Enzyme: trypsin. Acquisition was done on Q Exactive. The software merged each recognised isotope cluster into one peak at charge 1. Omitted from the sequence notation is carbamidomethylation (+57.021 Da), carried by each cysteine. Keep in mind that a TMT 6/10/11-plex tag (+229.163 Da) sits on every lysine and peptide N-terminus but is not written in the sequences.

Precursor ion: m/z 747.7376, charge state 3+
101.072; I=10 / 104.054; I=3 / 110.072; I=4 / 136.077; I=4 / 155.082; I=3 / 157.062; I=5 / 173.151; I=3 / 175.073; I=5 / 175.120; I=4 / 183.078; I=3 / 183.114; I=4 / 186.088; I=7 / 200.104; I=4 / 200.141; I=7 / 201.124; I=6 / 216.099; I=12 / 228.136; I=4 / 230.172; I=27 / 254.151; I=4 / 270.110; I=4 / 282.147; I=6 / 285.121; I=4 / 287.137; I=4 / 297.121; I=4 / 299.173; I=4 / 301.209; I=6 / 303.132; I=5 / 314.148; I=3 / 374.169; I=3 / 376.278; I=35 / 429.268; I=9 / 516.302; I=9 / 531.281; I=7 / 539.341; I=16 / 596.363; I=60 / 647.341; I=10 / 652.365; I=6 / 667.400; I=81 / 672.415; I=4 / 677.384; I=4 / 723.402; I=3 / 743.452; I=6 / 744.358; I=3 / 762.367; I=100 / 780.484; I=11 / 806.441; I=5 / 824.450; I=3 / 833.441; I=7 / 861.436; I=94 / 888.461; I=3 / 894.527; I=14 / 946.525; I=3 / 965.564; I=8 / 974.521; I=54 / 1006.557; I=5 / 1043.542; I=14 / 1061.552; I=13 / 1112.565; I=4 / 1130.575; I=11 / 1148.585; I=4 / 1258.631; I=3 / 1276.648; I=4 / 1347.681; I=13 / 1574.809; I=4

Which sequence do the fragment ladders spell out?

The precursor appears at m/z 747.7376 with charge 3+; its neutral mass is 2240.191 Da.

y series (read from the C-terminus; start 19.018, water plus a proton):
y1 376.278: +357.260 = K(+229.16)
y2 539.341: +163.063 = Y
y3 596.363: +57.022 = G
y4 667.400: +71.037 = A
y5 780.484: +113.084 = L/I
y6 894.527: +114.043 = N
y7 965.564: +71.037 = A
Delta mass, final y ion to intact peptide (MH+): 1275.63 = an open gap

b series | from N-terminus | start H+ (1.007):
b1 301.209: +300.202 = A with the terminal +229.16
b2 429.268: +128.059 = Q
b3 516.302: +87.034 = S
b4 647.341: +131.039 = M
b5 762.367: +115.026 = D
b6 861.436: +99.069 = V
b7 974.521: +113.085 = L/I
b8 1061.552: +87.031 = S
b9 1148.585: +87.033 = S
b10 1276.648: +128.063 = Q
b11 1347.681: +71.033 = A
b13 1574.809: +227.128 = a mass that would fit A + R, or L/I + N, or Q + V

The matched peptide reads AQSMDVLSSQANIAGYK and has a calculated mass of 2240.188 Da. The steps do not tell L from I, so the letters chosen there are not shown by the ladders.

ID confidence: confident
Peak labels:
| m/z | ion |
|---|---|
| 101.072 | imm(Q) |
| 104.054 | imm(M) |
| 136.077 | imm(Y) |
| 157.062 | internal SS-H2O |
| 175.073 | internal SS |
| 183.114 | internal LS-H2O |
| 186.088 | internal AN |
| 200.104 | internal QA |
| 200.141 | internal NI-CO |
| 201.124 | internal LS |
| 216.099 | internal QS |
| 228.136 | internal NI |
| 230.172 | whole tag |
| 285.121 | internal SSQ-H2O |
| 287.137 | internal SQA |
| 299.173 | internal ANI |
| 301.209 | b1 |
| 303.132 | internal SSQ |
| 314.148 | internal QAN |
| 374.169 | internal SSQA |
| 376.278 | y1 |
| 429.268 | b2 |
| 516.302 | b3 |
| 539.341 | y2 |
| 596.363 | y3 |
| 647.341 | b4 |
| 667.400 | y4 |
| 744.358 | b5-H2O |
| 762.367 | b5 |
| 780.484 | y5 |
| 833.441 | a6 |
| 861.436 | b6 |
| 894.527 | y6 |
| 946.525 | a7 |
| 965.564 | y7 |
| 974.521 | b7 |
| 1043.542 | b8-H2O |
| 1061.552 | b8 |
| 1130.575 | b9-H2O |
| 1148.585 | b9 |
| 1258.631 | b10-H2O |
| 1276.648 | b10 |
| 1347.681 | b11 |
| 1574.809 | b13 |